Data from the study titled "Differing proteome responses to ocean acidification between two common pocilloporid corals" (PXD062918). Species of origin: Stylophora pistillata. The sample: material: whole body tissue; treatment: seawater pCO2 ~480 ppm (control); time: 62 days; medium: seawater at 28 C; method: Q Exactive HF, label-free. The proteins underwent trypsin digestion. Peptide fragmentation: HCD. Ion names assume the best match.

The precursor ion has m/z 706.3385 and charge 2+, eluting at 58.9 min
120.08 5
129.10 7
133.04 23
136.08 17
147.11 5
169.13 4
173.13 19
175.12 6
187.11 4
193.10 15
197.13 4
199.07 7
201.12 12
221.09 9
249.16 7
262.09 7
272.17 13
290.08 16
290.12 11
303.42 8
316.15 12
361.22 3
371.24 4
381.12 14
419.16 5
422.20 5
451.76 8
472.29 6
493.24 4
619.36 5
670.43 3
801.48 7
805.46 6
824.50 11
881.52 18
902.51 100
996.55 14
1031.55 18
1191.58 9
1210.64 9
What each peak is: 175.12: y1, 272.17: y2, 371.24: y3, 472.29: y4, 619.36: y5, 805.46: y7, 902.51: y8, 451.76: y8++, 1031.55: y9, 1191.58: y10, 221.09: b2, 381.12: b3, 193.10: a2, 169.13: internal PV-CO, 173.13: internal TV-CO, 187.11: internal VS, 197.13: internal PV, 201.12: internal TV, 262.09: internal C(+57.02)E-CO, 290.08: internal C(+57.02)E, 120.08: F immonium, 133.04: C(cam) immonium, 136.08: Y immonium
Best match: GYC(+57.02)EPVSFTVPR - 99%
Chemical formula: C63H94N16O19S
Theoretical neutral mass: 1410.6602 Da
Precursor mass error: +1.6 ppm
Backbone bonds with an ion: 9 of 11
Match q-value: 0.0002
From protein: Coronin (CORO6, A0A2B4SB25)
Position in protein: 343-354
Species: Stylophora pistillata
Order not shown by the fragments: G1-Y2, V6-S7